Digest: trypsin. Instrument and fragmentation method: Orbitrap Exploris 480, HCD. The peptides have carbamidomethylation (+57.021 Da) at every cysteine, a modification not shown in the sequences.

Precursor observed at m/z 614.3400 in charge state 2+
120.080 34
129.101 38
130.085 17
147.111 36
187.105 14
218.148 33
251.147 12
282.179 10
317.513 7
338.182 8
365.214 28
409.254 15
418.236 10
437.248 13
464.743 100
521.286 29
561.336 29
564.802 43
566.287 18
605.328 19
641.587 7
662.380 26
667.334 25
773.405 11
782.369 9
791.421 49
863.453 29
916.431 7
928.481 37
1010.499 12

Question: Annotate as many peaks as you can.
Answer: 120.08 = imm F, 129.10 = y1-18, 130.09 = y1-17, 147.11 = y1, 187.11 = b2, 218.15 = y2, 251.15 = int(LH), 282.18 = b3-18, 365.21 = y3, 409.25 = a4, 437.25 = b4, 464.74 = y8^2+, 521.29 = y9^2+, 561.34 = y5, 564.80 = y10^2+, 566.29 = b5, 605.33 = p-18^2+, 662.38 = y6, 667.33 = b6, 773.41 = y7-18, 791.42 = y7, 863.45 = b8, 928.48 = y8

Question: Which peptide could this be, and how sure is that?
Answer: VSLHETPVFAK - 99%

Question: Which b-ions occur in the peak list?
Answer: b2, b4, b5, b6 and b8.